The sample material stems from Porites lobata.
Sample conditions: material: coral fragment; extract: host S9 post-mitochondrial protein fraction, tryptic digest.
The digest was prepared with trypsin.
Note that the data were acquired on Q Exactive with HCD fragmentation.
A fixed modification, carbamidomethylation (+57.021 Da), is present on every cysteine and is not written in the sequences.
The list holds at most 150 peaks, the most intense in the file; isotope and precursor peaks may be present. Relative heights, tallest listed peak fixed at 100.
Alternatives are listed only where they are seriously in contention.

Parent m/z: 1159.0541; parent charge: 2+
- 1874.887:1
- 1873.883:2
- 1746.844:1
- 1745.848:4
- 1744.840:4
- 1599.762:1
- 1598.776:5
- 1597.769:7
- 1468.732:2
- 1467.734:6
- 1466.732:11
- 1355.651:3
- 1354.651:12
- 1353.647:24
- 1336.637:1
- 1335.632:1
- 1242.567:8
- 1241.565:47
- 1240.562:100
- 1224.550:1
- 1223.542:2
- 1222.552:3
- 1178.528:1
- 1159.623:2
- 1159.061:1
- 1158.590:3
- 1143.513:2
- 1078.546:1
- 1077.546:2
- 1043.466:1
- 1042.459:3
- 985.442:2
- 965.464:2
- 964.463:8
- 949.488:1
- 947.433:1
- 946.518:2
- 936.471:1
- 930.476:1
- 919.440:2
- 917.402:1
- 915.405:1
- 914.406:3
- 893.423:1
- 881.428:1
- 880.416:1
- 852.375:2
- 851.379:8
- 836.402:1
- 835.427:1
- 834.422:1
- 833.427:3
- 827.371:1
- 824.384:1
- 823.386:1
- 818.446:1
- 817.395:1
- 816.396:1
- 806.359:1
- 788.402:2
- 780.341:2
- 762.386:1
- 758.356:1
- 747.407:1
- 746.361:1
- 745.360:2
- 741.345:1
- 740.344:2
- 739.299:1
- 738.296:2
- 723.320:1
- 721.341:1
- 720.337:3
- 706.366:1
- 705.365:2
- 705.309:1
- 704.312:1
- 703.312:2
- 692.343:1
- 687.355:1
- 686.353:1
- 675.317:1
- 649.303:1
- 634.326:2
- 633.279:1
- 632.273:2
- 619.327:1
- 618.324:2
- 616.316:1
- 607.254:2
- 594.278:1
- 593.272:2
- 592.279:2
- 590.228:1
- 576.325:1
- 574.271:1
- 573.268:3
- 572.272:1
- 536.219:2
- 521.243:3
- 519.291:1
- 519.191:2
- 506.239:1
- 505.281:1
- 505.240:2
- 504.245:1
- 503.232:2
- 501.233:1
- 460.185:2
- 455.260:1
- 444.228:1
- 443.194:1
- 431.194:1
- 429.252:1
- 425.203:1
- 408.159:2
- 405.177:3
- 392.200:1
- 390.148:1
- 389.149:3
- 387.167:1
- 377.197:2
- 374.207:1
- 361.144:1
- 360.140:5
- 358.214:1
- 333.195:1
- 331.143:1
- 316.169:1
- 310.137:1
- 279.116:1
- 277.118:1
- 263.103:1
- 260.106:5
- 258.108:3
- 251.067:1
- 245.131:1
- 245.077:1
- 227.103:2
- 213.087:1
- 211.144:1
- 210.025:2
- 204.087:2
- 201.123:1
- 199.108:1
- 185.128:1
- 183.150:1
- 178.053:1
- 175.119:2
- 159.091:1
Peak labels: 175.119 = y1 | 377.197 = y3 | 593.272 = y5 | 740.344 = y6 | 827.371 = y7 | 914.406 = y8 | 985.442 = y9 | 1042.459 = y10 | 1143.513 = y11 | 1240.562 = y12 | 1353.647 = y13 | 1466.732 = y14 | 1597.769 = y15 | 1744.840 = y16 | 1873.883 = y17 | 185.128 = b2 | 316.169 = b3 | 444.228 = b4 | 573.268 = b5 | 720.337 = b6 | 851.379 = b7 | 964.463 = b8 | 1077.546 = b9 | 723.320 = y6-NH3 | 1222.552 = y12-H2O | 1335.632 = y13-H2O | 703.312 = b6-NH3 | 947.433 = b8-NH3 | 692.343 = a6 | 823.386 = a7 | 936.471 = a8 | 1159.061 = precursor 2+ | 183.150 = int. LP-CO | 199.108 = int. PT | 211.144 = int. LP | 245.131 = int. ML | 258.108 = int. QE | 260.106 = int. MQ | 277.118 = int. EF | 279.116 = int. FM | 331.143 = int. AMQ | 358.214 = int. MLL | 387.167 = int. QEF-H2O | 389.149 = int. MQE | 390.148 = int. EFM-H2O | 392.200 = int. FML | 405.177 = int. QEF | 408.159 = int. EFM | 460.185 = int. AMQE | 501.233 = int. PTGASS | 505.281 = int. FMLL | 521.243 = int. EFML | 536.219 = int. MQEF | 574.271 = b5 iso1 | 594.278 = y5 iso1 | 704.312 = b6-NH3 iso1 | 721.341 = b6 iso1 | 741.345 = y6 iso1 | 824.384 = a7 iso1 | 852.375 = b7 iso1 | 915.405 = y8 iso1 | 965.464 = b8 iso1 | 1043.466 = y10 iso1 | 1078.546 = b9 iso1 | 1241.565 = y12 iso1 | 1242.567 = y12 iso2 | 1336.637 = y13-H2O iso1 | 1354.651 = y13 iso1 | 1355.651 = y13 iso2 | 1467.734 = y14 iso1 | 1468.732 = y14 iso2 | 1598.776 = y15 iso1 | 1745.848 = y16 iso1 | 1746.844 = y16 iso2 | 1874.887 = y17 iso1
Hits: {"LAMQEFMLLPTGASSFSEAMR": "secure, 99%"}
Mods: none | Elemental formula: C101H161N25O31S3 | Precursor mass error: -0.7 ppm | Matched intensity: 79% | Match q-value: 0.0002 | From protein: Enolase (PLOB_00039438, A0ABN8MYC1) | Protein positions: 280-300 | Neutral mass: 2316.094 Da | Residues the ladder does not order: L1-A2, S17-E18, A19-M20